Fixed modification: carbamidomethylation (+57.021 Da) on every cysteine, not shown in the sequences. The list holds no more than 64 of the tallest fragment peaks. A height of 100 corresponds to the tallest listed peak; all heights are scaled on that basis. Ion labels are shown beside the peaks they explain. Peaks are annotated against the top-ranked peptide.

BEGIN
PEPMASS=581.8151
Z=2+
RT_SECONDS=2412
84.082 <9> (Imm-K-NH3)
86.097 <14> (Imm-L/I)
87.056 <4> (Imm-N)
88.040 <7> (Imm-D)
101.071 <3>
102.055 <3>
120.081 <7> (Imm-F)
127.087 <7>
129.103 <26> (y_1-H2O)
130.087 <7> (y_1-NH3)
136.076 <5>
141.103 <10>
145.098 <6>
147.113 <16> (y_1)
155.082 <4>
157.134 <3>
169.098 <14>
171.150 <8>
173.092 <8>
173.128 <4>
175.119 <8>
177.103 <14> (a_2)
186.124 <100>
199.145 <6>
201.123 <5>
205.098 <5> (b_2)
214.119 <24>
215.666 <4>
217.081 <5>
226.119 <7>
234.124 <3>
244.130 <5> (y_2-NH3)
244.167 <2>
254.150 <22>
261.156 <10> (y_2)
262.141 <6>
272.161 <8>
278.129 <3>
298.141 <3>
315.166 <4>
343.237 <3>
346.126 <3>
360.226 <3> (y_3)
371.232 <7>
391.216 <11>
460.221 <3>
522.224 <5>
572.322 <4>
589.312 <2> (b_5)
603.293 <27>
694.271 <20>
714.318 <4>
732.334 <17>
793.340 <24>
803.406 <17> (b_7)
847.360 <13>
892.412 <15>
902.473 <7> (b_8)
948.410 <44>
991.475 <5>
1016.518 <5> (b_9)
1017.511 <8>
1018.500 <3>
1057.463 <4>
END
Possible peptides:
#1 GFIDRVDVNK (99%)
Modifications: none | Molecular formula: C51H83N15O16 | Explained intensity: 24% | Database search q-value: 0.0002 | Observed mass: 1161.616 Da | Stretches of unproven order: G1-F2, I3-R5, V6-D7

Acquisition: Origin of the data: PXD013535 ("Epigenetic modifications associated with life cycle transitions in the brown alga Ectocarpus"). The sample originates from Ectocarpus siliculosus. Conditions of this sample: strain: Ec32; material: histones from isolated nuclei; extract: acid-extracted histones, SDS-PAGE gel band, protease digest. Protein cleavage by trypsin. Acquisition: HCD on Q Exactive HF-X.